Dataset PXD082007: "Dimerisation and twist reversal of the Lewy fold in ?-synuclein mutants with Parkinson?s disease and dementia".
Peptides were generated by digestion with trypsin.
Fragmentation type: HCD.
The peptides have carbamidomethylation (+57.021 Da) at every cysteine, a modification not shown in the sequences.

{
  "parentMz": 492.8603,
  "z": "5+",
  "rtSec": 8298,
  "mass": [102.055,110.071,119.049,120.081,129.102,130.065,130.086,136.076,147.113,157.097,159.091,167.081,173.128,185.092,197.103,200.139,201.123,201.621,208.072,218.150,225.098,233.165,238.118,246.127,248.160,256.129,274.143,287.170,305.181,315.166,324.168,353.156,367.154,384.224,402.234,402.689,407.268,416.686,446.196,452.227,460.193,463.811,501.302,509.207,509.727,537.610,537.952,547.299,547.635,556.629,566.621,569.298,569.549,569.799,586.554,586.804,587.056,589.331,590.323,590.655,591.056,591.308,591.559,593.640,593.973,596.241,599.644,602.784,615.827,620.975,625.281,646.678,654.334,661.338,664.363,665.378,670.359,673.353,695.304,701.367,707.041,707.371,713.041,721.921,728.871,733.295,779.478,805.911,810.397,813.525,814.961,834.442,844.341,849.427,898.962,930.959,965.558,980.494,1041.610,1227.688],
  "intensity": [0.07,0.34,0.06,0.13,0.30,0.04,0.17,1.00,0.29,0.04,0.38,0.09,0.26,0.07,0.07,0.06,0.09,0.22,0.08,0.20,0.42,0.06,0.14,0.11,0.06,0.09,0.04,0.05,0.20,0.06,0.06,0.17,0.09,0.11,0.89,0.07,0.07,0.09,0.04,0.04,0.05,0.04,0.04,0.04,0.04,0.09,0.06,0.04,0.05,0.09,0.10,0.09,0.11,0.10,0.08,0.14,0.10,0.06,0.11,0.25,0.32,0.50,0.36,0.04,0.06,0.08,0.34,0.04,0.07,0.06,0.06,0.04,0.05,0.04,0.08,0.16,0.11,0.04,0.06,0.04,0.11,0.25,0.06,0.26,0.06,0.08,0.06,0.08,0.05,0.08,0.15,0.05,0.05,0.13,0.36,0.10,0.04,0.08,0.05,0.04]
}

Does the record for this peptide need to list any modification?
No reportable modification.

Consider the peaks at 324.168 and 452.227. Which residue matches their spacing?
The two peaks differ by 128.059; this matches glutamine (Q), residue mass 128.059.

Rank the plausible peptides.
#1 VSHQAGDHWLIRGPLEYVPSAK (99%)

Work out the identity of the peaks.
{"136.076": "imm Y", "402.234": "y4", "225.098": "int(SH)", "159.091": "imm W", "898.962": "b16^2", "110.071": "imm H", "599.644": "b16^3", "129.102": "y1-H2O", "147.113": "y1", "721.921": "y13^2", "201.621": "y4^2", "218.150": "y2", "305.181": "y3", "130.086": "y1-NH3", "353.156": "int(SHQ)", "665.378": "y12^2", "814.961": "y14^2", "238.118": "int(PSA-H2O)", "670.359": "y18^3", "384.224": "y4-H2O", "556.629": "b15^3", "167.081": "int(PS-H2O)", "201.123": "y2-NH3", "256.129": "int(PSA)", "416.686": "b8^2", "980.494": "b17^2", "664.363": "y6", "102.055": "imm E", "197.103": "int(SH-CO)", "615.827": "precursor^4", "185.092": "int(PS)", "713.041": "y19^3", "589.331": "y15^3", "695.304": "b7", "200.139": "y2-H2O", "324.168": "b3", "287.170": "y3-H2O", "834.442": "b15^2", "501.302": "y5", "509.727": "b9^2", "157.097": "int(PS-CO)", "646.678": "y17^3", "452.227": "b4"}

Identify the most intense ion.
For m/z 136.076, the assignment is imm Y: the immonium ion of tyrosine.

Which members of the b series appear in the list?
b3, b4, b7, b8, b9, b15, b16 and b17.

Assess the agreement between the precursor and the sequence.
The m/z calculates to 492.8615, so the error is -2.4 ppm.